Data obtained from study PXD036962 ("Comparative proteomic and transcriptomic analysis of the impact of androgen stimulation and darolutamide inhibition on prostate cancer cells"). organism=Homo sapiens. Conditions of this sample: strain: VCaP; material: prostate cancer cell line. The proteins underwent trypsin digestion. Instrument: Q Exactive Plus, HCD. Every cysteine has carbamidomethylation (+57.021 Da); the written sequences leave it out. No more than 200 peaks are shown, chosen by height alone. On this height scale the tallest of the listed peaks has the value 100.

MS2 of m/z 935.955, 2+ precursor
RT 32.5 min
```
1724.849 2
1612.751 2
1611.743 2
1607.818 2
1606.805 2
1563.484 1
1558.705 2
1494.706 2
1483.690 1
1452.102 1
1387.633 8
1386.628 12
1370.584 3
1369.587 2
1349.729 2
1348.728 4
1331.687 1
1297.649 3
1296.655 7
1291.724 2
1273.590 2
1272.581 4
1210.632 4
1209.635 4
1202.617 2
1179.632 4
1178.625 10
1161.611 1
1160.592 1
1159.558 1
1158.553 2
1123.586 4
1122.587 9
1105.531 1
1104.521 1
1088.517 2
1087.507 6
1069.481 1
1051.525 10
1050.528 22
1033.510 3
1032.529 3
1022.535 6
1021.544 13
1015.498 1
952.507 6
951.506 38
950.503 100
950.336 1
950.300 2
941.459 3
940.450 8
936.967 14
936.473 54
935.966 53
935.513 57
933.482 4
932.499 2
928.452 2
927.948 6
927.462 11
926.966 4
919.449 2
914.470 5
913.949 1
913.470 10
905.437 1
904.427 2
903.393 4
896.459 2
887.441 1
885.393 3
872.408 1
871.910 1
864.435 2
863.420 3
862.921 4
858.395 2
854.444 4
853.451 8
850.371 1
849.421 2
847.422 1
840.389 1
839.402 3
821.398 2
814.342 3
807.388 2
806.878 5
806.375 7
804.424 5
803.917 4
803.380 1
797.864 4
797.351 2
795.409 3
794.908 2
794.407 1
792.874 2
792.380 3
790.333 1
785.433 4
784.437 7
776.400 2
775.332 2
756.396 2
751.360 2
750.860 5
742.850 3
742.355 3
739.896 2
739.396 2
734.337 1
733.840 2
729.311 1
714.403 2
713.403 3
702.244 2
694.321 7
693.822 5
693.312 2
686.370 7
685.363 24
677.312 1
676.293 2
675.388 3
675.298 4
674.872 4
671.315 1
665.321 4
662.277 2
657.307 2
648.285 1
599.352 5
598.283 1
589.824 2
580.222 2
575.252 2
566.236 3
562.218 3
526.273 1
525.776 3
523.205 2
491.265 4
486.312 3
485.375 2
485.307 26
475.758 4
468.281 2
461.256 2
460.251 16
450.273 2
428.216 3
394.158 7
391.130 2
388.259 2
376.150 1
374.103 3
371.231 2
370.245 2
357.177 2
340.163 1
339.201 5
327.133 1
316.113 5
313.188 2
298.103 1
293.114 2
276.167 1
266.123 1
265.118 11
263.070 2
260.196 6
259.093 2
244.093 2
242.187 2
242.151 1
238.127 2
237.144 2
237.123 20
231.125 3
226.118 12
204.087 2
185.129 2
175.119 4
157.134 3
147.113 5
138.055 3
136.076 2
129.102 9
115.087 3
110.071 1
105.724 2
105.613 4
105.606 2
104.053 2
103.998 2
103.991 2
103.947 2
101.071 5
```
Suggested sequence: ALQDM[Oxidation]SSTAPPAPQPSTR
Match confidence: 0.99
Monoisotopic mass: 1869.8891 Da
Explained intensity: 29%
Backbone bonds with an ion: 14 of 17
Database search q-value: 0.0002
Protein: Phosphatidylinositol 3,4,5-trisphosphate 5-phosphatase 2 (INPPL1, O15357)
Residues: 285-302
Organism: Homo sapiens
Observed mass: 1869.895 Da
Explained peaks: y1 175.119; y2 276.167; y4 460.251; y6 685.363; y7 756.396; y8 853.451; y9 950.503; y9++ 475.758; y10 1021.544; y11 1122.587; y12 1209.635; y13 1296.655; y15 1558.705; b2 185.129; b3 313.188; b4 428.216; b5 575.252; b6 662.277; b8 850.371; y9-H2O 932.499; y9-NH3 933.482; b6-CH4SO 598.283; b9-H2O 903.393; a2 157.134; internal-LQD 357.177; internal-QDM[Oxidation] 391.130; internal-PPAPQ 491.265; Imm-Q 101.071; Imm-M 104.053; y4 13C 461.256; y6 13C 686.370; y9 13C 951.506; y9 13C2 952.507; y11 13C 1123.586; y12 13C 1210.632; y13 13C 1297.649
Another precursor seems to contribute: TYEEGLKHEANNPQLK (2+), giving y1 147.113; y2 260.196; b2 265.118; y3 388.259; b3 394.158; y4 485.307; b4 523.205; b5 580.222; y5 599.352; b6 693.312; y8 913.470; y9 1050.528; b9 1087.507; y10 1178.625; b11 1272.581; y12 1348.728; b12 1386.628; b13 1483.690; b14 1611.743